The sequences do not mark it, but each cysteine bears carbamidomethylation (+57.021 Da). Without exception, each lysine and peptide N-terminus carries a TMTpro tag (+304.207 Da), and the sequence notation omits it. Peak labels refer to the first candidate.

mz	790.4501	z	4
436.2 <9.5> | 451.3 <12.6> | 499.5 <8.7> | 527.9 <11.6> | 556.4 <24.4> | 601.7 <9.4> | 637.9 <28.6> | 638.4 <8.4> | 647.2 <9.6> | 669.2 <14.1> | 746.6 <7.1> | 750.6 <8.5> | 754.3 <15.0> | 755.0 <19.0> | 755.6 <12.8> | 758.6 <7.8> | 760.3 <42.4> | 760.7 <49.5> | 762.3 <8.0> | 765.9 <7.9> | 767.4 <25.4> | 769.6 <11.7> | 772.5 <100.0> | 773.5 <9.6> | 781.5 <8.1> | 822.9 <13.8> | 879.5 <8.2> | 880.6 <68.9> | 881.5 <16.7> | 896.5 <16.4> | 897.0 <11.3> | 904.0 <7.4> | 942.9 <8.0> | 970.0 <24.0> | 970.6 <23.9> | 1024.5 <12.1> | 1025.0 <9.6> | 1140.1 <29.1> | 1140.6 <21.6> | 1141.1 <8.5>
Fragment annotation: y_1 +K = 451.3; y_4²⁺ +GGK = 499.5; y_5²⁺ +G = 527.9; y_6²⁺ +G = 556.4; y_7²⁺ +Y = 637.9; y_9²⁺ +QQ = 765.9; y_10²⁺ +N = 822.9; y_11²⁺ +F = 896.5; y_12²⁺ +F = 970.0; y_12³⁺ = 647.2; y_16²⁺ = 1140.1; y_16³⁺ = 760.7; b_4 = 767.4; b_5 +I = 880.6; b_15²⁺ = 1024.5; b_5 iso1 = 881.5
Top candidate: TYVVIPGSVFFNQQYGGGGKK
Match probability: 0.99
PTMs: only the fixed ones
Formula: C129[13C]21H231N29[15N]6O38
Calculated mass: 3157.7746 Da
Precursor error: -1.0 ppm
Matched intensity: 48%
Cleavages seen: 11 of 20
Taxon: Streptomyces formicae

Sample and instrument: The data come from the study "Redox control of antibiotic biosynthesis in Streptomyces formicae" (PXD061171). The biological source of the sample is Streptomyces formicae. Experimental condition: material: whole-cell biomass; medium: SFM agar; time: 5 days growth. Digestion of the proteins employed trypsin. Tandem mass spectra were obtained on Orbitrap Eclipse by means of CID fragmentation. Fragment tolerance: 0.5 m/z.